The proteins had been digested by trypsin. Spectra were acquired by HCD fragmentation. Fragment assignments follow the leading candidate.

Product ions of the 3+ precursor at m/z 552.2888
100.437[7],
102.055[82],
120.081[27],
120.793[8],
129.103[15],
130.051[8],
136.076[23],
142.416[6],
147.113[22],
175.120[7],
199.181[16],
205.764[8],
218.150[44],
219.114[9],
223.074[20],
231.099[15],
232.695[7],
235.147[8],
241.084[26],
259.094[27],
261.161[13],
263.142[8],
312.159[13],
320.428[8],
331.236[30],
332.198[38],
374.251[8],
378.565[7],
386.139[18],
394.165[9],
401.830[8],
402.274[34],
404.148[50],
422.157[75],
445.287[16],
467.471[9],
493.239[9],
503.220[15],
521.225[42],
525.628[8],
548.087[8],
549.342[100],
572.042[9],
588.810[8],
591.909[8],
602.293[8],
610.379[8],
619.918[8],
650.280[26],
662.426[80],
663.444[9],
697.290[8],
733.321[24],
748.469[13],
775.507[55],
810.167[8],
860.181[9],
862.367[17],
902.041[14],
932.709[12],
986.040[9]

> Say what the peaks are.
m/z 102.055: immonium E
m/z 120.081: immonium F
m/z 129.103: y1-H2O
m/z 136.076: immonium Y
m/z 147.113: y1
m/z 218.150: y2
m/z 219.114: int FA
m/z 231.099: a2
m/z 235.147: int YV-CO
m/z 241.084: b2-H2O
m/z 259.094: b2
m/z 261.161: int IF
m/z 263.142: int YV
m/z 331.236: y3
m/z 332.198: int IFA
m/z 394.165: a3
m/z 402.274: y4
m/z 404.148: b3-H2O
m/z 422.157: b3
m/z 503.220: b4-H2O
m/z 521.225: b4
m/z 549.342: y5
m/z 662.426: y6
m/z 775.507: y7

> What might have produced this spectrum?
1. [Acetyl]-ESYVETELIFALAK, 99%

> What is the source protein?
Clathrin heavy chain 1 (CLTC, Q00610), residues 1166 to 1179.

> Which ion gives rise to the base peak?
m/z 549.342 is assigned as y5, that is, the last 5 residues (FALAK), charge 1+.

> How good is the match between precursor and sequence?
Since the calculated m/z is 552.2907, the error works out to -3.4 ppm.

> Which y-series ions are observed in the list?
y1, y2, y3, y4, y5, y6 and y7.